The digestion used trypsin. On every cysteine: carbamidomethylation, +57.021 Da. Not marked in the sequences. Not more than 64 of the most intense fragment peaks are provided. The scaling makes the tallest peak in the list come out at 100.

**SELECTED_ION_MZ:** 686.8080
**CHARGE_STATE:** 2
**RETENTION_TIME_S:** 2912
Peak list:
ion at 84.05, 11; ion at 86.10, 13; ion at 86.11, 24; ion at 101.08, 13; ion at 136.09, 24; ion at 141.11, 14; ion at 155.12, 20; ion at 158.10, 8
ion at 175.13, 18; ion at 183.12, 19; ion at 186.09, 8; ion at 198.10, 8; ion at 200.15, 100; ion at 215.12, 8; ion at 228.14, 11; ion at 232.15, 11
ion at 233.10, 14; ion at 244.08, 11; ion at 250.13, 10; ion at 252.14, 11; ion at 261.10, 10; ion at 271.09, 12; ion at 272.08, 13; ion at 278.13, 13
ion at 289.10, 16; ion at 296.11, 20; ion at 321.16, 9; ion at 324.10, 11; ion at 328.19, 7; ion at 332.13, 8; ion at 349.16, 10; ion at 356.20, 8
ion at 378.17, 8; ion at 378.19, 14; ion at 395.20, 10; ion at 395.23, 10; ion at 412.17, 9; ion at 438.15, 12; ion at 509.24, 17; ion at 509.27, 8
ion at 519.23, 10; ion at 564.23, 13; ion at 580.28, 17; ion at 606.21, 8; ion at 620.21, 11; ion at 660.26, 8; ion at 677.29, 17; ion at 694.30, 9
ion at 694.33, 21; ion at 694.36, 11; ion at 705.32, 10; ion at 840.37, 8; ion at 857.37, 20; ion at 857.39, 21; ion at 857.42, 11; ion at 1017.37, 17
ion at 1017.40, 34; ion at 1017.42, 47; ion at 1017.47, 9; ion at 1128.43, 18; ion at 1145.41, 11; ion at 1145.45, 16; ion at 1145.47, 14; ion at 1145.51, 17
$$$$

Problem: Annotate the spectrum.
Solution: 395.20 y3 +YGR, 509.24 y4 +N, 580.28 y5 +A, 694.33 y6 +N, 857.39 y7 +Y, 1017.42 y8 +C, 1145.47 y9 +Q, 228.14 b2 +NI, 356.20 b3 +Q, 677.29 y6-NH3, 840.37 y7-NH3, 1128.43 y9-NH3, 438.15 internal CYN

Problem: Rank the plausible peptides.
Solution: NIQCYNANYGR (prob. 99%)